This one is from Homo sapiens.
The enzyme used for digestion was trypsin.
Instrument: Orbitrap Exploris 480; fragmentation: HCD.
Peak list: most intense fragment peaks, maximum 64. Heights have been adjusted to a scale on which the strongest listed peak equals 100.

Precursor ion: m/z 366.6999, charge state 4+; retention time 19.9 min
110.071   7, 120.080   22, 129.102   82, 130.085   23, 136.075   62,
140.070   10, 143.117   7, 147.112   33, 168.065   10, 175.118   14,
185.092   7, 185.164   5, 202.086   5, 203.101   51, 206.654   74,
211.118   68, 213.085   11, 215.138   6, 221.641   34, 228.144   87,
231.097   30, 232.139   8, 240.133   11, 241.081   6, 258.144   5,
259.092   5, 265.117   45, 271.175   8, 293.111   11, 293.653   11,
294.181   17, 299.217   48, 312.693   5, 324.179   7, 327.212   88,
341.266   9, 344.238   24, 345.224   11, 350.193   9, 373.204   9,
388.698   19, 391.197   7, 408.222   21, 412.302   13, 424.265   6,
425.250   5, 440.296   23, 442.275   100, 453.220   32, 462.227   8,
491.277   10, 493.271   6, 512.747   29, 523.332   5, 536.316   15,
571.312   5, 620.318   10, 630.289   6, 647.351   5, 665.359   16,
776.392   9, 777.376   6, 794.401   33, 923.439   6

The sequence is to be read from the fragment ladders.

Precursor (4+) at m/z 366.6999: neutral mass 1462.770 Da.

y ions: C-terminus first, starting mass water plus a proton (19.018):
y1 147.112: +128.094 = K
y2 294.181: +147.069 = F
y3 408.222: +114.041 = N
y4 536.316: +128.094 = K
y5 665.359: +129.043 = E
y6 794.401: +129.042 = E
y7 923.439: +129.038 = E
Subtract the last y ion from the whole peptide (MH+): 540.34 = an unresolved gap

b ladder, starting at 1.007 for a proton, read from the N-terminus:
b2 228.144: +227.137 = a gap (could be A + R, or L/I + N, or Q + V, in either order)
b3 327.212: +99.068 = V
b4 440.296: +113.084 = L/I

Across the two ladders, b 440.296 to the complement of y 923.439: 101.05 = T

That gives <227.137>VLTEEEKNFK; these steps do not settle the rest. Any L could be I.

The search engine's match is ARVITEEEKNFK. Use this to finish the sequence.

Gap 227.137 -> AR (227.138)
Its calculated mass is 1462.778 Da, and the precursor gives 1462.770.

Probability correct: 0.99
Matched peaks: [(120.08, "imm. F"), (129.10, "y(1)-H2O"), (130.09, "y(1)-NH3"), (147.11, "y(1)"), (203.10, "internal TE-CO"), (211.12, "b(2)-NH3"), (213.09, "internal TE-H2O"), (215.14, "internal IT"), (228.14, "b(2)"), (231.10, "internal TE"), (240.13, "internal EK-H2O"), (241.08, "internal EE-H2O"), (258.14, "internal EK"), (259.09, "internal EE"), (271.18, "b(5)++"), (294.18, "y(2)"), (299.22, "a(3)"), (324.18, "y(5)-H2O++"), (327.21, "b(3)"), (388.70, "y(6)-H2O++"), (391.20, "y(3)-NH3"), (408.22, "y(3)"), (412.30, "a(4)"), (440.30, "b(4)"), (453.22, "y(7)-H2O++"), (462.23, "y(7)++"), (512.75, "y(8)++"), (523.33, "b(5)-H2O"), (536.32, "y(4)"), (647.35, "y(5)-H2O"), (665.36, "y(5)"), (776.39, "y(6)-H2O"), (777.38, "y(6)-NH3"), (794.40, "y(6)"), (923.44, "y(7)")]